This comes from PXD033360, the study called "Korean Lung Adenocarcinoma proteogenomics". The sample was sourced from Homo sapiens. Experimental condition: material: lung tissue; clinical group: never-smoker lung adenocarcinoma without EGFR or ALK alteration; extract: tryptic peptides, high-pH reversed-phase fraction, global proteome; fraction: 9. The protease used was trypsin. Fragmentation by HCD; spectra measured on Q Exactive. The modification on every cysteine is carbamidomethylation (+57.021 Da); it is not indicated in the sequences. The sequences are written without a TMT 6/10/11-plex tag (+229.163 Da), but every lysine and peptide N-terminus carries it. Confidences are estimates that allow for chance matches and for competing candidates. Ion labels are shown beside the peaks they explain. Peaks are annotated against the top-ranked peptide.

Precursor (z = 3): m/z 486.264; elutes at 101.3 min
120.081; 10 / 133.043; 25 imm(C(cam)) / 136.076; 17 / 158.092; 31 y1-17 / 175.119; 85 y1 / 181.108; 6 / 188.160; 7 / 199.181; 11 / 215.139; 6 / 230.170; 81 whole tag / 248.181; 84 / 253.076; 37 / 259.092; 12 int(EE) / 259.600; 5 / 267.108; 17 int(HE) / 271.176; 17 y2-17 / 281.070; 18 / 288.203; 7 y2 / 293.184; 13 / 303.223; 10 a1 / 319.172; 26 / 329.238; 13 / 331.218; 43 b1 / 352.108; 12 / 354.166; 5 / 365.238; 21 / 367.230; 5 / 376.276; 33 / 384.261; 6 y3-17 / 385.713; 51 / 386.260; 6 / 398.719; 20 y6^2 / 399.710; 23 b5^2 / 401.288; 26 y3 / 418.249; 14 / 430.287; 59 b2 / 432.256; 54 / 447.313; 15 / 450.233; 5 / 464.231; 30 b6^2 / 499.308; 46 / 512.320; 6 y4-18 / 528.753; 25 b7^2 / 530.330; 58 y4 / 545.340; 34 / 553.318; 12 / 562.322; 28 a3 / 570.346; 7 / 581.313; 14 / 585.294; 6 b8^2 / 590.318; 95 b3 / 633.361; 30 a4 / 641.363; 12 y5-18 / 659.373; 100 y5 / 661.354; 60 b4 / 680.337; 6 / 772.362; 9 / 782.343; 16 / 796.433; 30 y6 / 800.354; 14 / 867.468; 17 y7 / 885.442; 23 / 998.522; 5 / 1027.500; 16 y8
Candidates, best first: {"TVCAHEELLR": "very high"}
Modifications: only the fixed ones; Molecular formula: C59[13C]4H106N17[15N]O19S; Calculated mass: 1455.7707 Da; From protein: Microfibrillar-associated protein 2 (MFAP2, P55001); Position in protein: 140-149; Taxon: Homo sapiens; Measured neutral mass: 1455.770 Da; Order not fixed by the main ion series: none